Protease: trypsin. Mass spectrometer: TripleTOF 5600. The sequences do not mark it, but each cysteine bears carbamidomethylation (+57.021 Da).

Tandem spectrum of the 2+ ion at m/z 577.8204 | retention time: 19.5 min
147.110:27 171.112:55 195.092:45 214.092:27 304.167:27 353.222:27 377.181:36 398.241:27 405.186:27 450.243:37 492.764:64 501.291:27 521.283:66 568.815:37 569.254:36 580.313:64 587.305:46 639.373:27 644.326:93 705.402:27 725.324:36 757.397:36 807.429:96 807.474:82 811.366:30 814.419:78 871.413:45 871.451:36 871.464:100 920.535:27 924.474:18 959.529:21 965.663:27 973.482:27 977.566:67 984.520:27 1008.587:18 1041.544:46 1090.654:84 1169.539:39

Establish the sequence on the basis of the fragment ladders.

Precursor m/z = 577.8204, charge = 2+, neutral mass = 1153.626 Da.

The y-ion series, read from the C-terminus, with a start of 19.018 (water plus a proton):
y1 147.110: +128.092 = K
y 450.243: +303.133 = perhaps M(+15.99) + R (order unknown)
y 587.305: +137.062 = H
y 644.326: +57.021 = G
y 757.397: +113.071 = L/I
y 814.419: +57.022 = G
y 871.451: +57.032 = G
y 984.520: +113.069 = L/I
y 1041.544: +57.024 = G
Gap between the last y ion and the whole peptide (MH+): 113.09 = L/I

b-ion ladder, read starting at the N-terminus, from a single proton (1.007):
b2 171.112: +170.105 = perhaps A + V, or G + L/I (order unknown)
b 398.241: +227.129 = perhaps A + R, or L/I + N, or Q + V (order unknown)
b 705.402: +307.161 = a gap that this step does not resolve

That gives LGLGGLGH(303.133 Da)K; these steps do not settle the rest. Read L as L or I.

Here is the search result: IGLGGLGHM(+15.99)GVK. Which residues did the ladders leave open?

The gap of 303.133 is M(+15.99)GV, calculated 303.125.
Peptide mass: 1153.628 Da (calculated).

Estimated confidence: near certain, 99%
Fragment assignments: 147.110 (y1); 171.112 (b2); 398.241 (b5); 450.243 (y4); 492.764 (y10++); 521.283 (y11++); 568.815 (precursor-H2O++); 580.313 (y6-CH4SO); 587.305 (y5); 644.326 (y6); 705.402 (b8); 757.397 (y7); 814.419 (y8); 871.451 (y9); 984.520 (y10); 1041.544 (y11)